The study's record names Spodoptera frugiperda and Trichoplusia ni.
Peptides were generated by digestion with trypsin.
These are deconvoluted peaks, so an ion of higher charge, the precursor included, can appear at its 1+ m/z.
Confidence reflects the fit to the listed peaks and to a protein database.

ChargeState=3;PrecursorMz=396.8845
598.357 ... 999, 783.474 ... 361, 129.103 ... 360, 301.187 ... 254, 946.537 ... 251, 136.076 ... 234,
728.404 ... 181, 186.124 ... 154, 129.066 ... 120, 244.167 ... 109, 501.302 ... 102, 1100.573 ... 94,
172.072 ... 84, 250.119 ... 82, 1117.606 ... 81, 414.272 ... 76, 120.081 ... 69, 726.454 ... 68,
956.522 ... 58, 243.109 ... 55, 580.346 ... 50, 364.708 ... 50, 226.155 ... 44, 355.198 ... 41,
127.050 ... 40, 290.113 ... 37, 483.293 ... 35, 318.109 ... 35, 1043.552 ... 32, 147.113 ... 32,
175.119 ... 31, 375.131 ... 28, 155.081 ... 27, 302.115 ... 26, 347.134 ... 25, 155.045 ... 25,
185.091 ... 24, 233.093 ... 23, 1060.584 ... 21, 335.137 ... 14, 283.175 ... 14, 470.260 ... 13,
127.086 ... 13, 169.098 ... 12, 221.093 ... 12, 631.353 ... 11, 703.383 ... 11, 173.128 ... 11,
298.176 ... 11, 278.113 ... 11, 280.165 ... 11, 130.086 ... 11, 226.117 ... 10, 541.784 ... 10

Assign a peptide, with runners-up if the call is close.
AGNYGKPSIGPK 0.99

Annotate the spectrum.
ion	m/z
int(GP-CO)	127.09
b2	129.07
y1-H2O	129.10
y1-NH3	130.09
imm Y	136.08
y1	147.11
int(GP)	155.08
int(GN)	172.07
int(PS)	185.09
int(GK)	186.12
int(YG)	221.09
y2-H2O	226.16
b3	243.11
y2	244.17
int(NY-CO)	250.12
int(NY)	278.11
int(PSI-H2O)	280.17
y3-H2O	283.18
int(PSI)	298.18
y3	301.19
int(GNY)	335.14
int(PSIG)	355.20
y4	414.27
y5-H2O	483.29
y5	501.30
y6-H2O	580.35
y6	598.36
y7	726.45
y8	783.47
y9	946.54
y10-NH3	1043.55
y10	1060.58
y11-NH3	1100.57
y11	1117.61

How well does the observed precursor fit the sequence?
The calculated value is m/z 396.8839, and the resulting error is +1.5 ppm.

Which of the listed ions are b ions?
b2 and b3.

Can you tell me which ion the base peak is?
m/z 598.357 represents y6, namely the last 6 residues (PSIGPK), charge 1+.